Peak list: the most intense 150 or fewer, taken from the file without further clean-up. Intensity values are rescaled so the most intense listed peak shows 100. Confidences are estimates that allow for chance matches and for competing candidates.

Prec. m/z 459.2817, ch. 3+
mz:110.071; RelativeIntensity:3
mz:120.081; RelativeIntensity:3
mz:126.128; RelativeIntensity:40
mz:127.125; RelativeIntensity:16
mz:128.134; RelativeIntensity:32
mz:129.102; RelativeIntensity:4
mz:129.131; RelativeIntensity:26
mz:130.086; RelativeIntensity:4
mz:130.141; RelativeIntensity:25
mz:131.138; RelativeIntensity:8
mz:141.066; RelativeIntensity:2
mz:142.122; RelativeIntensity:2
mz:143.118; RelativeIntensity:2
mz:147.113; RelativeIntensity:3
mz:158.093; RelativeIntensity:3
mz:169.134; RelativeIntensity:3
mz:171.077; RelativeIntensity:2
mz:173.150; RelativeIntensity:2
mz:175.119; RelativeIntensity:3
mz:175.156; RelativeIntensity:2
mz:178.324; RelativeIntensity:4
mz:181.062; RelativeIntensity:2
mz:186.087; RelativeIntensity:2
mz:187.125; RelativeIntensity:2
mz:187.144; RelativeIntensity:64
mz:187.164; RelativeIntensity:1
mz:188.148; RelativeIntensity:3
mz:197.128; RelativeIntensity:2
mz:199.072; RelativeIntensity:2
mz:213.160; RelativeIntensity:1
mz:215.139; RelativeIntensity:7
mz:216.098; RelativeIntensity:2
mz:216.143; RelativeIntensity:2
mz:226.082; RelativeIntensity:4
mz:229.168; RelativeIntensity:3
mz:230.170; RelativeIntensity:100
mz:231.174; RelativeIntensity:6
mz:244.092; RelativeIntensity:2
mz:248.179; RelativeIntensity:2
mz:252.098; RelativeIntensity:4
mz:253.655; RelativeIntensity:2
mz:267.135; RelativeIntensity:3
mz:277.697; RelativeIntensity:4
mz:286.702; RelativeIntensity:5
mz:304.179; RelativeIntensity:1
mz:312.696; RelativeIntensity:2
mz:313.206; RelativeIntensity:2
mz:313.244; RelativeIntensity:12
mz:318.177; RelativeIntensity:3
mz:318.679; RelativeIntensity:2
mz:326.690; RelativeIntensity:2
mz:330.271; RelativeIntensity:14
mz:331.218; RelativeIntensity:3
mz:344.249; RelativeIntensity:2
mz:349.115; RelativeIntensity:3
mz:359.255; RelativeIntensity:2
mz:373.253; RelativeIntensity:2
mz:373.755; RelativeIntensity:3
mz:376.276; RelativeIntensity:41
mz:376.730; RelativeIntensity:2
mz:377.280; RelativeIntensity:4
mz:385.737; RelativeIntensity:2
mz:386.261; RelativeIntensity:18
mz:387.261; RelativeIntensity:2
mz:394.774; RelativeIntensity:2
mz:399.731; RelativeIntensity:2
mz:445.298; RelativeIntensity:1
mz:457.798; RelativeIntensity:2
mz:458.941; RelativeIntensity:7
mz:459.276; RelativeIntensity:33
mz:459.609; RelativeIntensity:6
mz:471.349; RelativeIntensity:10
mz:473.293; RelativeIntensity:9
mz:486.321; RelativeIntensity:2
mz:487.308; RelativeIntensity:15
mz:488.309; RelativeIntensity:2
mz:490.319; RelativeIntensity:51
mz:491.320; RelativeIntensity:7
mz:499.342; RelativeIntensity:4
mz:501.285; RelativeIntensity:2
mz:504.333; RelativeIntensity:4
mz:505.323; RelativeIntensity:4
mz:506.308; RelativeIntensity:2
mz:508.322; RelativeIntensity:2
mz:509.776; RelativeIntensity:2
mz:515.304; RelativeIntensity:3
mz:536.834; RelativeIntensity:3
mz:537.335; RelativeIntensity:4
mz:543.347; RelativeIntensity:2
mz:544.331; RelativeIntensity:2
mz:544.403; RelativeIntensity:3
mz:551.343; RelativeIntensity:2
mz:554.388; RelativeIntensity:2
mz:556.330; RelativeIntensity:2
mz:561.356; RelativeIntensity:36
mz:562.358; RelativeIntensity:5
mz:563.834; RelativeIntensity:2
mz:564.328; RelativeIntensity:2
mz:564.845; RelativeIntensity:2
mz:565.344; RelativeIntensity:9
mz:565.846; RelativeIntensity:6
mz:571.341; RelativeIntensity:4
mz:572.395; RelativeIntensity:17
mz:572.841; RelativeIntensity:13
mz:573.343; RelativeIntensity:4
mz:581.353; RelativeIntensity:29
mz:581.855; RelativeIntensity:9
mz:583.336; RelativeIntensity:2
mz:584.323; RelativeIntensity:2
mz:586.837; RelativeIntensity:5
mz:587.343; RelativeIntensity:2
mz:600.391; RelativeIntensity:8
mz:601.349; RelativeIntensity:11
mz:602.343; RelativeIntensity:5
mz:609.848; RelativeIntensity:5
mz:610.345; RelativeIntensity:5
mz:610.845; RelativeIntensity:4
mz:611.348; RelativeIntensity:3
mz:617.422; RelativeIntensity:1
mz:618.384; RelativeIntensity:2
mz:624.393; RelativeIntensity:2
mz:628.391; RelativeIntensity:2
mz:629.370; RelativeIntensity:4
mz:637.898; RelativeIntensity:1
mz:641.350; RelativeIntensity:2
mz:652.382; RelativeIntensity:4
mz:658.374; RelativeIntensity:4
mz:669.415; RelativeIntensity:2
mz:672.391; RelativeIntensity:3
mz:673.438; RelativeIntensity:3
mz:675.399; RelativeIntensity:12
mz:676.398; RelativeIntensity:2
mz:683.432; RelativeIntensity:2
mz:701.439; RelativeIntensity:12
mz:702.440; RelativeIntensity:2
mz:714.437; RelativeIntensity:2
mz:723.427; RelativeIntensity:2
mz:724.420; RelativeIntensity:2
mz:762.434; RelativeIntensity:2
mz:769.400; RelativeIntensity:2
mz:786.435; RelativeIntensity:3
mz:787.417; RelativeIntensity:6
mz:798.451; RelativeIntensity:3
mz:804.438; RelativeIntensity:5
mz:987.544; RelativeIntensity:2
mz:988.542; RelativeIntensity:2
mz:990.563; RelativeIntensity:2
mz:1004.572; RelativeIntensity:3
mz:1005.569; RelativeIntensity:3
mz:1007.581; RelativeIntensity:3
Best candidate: TLK[TMT6plex]ENANK[TMT6plex]
Match confidence: firm, 99%
Next best: none close
Formula: C54[13C]8H108N14[15N]2O18
Theoretical neutral mass: 1374.8237 Da
Explained intensity: 68%
Backbone bonds with an ion: 7 of 7
Peak identities: 126.13 reporter | 127.13 reporter | 128.13 reporter | 129.13 reporter | 130.14 reporter | 131.14 reporter | 158.09 internal NA-CO | 186.09 internal NA | 187.14 a2 | 188.15 a2+i | 197.13 b2-H2O | 215.14 b2 | 216.10 internal EN-CO | 216.14 b2+i | 226.08 internal EN-H2O | 230.17 cleaved tag | 231.17 cleaved tag+i | 244.09 internal EN | 277.70 b3-H2O^2 | 286.70 b3^2 | 376.28 y1 | 377.28 y1+i | 399.73 b5-NH3^2 | 471.35 internal LK[TMT6plex] | 473.29 y2-NH3 | 487.31 internal K[TMT6plex]E | 488.31 internal K[TMT6plex]E+i | 490.32 y2 | 491.32 y2+i | 543.35 y3-H2O | 544.33 y3-NH3 | 544.40 a3 | 554.39 b3-H2O | 561.36 y3 | 562.36 y3+i | 572.40 b3 | 572.84 y6-NH3^2 | 573.34 y6-NH3^2+i | 581.35 y6^2 | 581.86 y6^2+i | 583.34 internal K[TMT6plex]EN-H2O | 600.39 internal LK[TMT6plex]E | 601.35 internal K[TMT6plex]EN | 637.90 y7^2 | 658.37 y4-NH3 | 672.39 internal K[TMT6plex]ENA | 675.40 y4 | 676.40 y4+i | 683.43 b4-H2O | 701.44 b4 | 702.44 b4+i | 714.44 internal LK[TMT6plex]EN | 786.44 y5-H2O | 787.42 y5-NH3 | 798.45 b5-NH3 | 804.44 y5

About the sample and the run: Sample origin: Homo sapiens. Sample details: material: cultured cells. Proteolysis: trypsin. MS2 spectra: HCD, acquired on Orbitrap Fusion Lumos.